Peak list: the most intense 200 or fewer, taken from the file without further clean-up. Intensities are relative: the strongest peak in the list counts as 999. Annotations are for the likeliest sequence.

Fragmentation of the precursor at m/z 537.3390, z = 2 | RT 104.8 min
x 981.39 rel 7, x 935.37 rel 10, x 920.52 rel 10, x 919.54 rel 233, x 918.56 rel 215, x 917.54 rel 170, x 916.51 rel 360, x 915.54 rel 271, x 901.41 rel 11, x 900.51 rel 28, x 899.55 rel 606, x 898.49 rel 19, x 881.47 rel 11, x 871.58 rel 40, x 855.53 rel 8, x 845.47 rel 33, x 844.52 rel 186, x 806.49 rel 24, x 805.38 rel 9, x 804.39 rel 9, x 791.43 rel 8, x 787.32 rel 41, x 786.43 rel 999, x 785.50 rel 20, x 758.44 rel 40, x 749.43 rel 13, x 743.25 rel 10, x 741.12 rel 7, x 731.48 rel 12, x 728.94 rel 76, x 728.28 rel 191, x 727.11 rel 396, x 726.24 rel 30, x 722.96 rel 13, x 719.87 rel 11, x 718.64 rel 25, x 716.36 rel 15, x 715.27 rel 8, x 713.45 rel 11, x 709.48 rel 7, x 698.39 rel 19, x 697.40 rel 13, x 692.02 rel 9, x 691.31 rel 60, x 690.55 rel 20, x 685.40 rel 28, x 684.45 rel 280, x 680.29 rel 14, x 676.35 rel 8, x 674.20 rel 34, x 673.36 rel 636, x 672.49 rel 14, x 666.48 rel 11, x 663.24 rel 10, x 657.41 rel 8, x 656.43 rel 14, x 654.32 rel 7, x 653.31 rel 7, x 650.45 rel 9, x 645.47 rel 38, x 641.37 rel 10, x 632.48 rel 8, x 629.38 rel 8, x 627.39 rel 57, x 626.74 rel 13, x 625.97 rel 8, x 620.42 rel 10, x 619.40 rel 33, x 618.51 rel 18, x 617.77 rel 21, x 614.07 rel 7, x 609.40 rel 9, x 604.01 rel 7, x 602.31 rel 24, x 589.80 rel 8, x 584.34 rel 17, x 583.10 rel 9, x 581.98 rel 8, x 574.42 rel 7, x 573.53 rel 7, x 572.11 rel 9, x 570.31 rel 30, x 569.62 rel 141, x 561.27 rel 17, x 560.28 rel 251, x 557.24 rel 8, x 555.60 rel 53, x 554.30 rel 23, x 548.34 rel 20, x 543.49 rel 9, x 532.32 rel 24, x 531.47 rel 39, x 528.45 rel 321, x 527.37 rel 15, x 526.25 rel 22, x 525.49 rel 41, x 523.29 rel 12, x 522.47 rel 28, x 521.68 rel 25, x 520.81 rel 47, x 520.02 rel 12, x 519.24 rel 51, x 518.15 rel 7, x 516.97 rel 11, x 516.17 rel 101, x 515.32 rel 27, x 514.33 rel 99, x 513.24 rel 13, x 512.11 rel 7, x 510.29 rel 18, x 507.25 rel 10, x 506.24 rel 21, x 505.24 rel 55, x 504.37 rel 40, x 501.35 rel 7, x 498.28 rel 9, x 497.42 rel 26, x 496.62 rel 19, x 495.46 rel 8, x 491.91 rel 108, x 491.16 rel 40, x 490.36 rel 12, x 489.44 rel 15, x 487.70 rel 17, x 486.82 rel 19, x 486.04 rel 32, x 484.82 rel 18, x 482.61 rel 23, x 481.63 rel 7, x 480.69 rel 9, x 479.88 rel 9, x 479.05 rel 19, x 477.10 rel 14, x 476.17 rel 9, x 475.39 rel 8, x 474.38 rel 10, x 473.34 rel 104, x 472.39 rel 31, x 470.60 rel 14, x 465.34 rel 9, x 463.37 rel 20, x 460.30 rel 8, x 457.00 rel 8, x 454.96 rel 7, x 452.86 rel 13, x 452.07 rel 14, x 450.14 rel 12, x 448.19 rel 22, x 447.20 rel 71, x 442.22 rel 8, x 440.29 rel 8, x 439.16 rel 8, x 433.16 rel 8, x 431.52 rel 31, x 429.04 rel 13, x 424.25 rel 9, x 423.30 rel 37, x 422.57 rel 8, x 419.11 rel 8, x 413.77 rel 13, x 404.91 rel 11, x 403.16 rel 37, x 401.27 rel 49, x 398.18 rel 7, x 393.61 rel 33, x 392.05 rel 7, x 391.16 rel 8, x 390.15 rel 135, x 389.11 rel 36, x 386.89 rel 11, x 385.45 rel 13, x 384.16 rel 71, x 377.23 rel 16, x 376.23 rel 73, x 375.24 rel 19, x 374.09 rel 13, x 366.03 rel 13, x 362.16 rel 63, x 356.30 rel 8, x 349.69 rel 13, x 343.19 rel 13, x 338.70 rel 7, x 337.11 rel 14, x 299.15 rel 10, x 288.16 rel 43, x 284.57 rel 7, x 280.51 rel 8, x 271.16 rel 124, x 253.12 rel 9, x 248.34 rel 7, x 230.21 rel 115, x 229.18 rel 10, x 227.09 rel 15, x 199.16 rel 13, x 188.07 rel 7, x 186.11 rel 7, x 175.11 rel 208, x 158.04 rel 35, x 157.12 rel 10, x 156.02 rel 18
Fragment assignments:
175.11 → y(1)
288.16 → y(2)
401.27 → y(3)
514.33 → y(4)
627.39 → y(5)
684.45 → y(6)
390.15 → b(1)
447.20 → b(2)
560.28 → b(3)
673.36 → b(4)
786.43 → b(5)
899.55 → b(6)
158.04 → y(1)-NH3
271.16 → y(2)-NH3
497.42 → y(4)-NH3
362.16 → a(1)
758.44 → a(5)
871.58 → a(6)
528.45 → prec-H2O 2+
391.16 → b(1) M+1
448.19 → b(2) M+1
498.28 → y(4)-NH3 M+1
515.32 → y(4) M+1
561.27 → b(3) M+1
674.20 → b(4) M+1
685.40 → y(6) M+1
787.32 → b(5) M+1
900.51 → b(6) M+1
Candidate: [+229.1629]-C[+57.0215]GLLLLR
Match confidence: secure
Close rivals: none
Calculated mass: 1072.6630 Da
Mass error: +0.4 ppm
Explained intensity: 45%
Bond coverage: 6 of 6
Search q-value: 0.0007
Precursor neutral mass: 1072.663 Da
Residues whose order the peaks leave open: none

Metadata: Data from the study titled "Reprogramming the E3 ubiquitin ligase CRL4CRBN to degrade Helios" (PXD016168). The biological material was derived from Homo sapiens. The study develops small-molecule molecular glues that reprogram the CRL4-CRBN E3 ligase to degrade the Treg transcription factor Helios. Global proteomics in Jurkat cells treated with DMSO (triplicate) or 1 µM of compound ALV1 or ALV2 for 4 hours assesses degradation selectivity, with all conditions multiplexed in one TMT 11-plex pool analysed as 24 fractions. Recorded for this sample: run type: fraction series; strain: Jurkat; material: cells; health: T-cell acute lymphoblastic leukemia cell line; time: 4 hours; tmt channels: vehicle (DMSO) x3, ALV1 1 µM, ALV2 1 µM; fraction: 4. enzyme=trypsin. Acquisition details: instrument Orbitrap Fusion Lumos, fragmentation CID. Fragment m/z values are accurate only to about 0.5.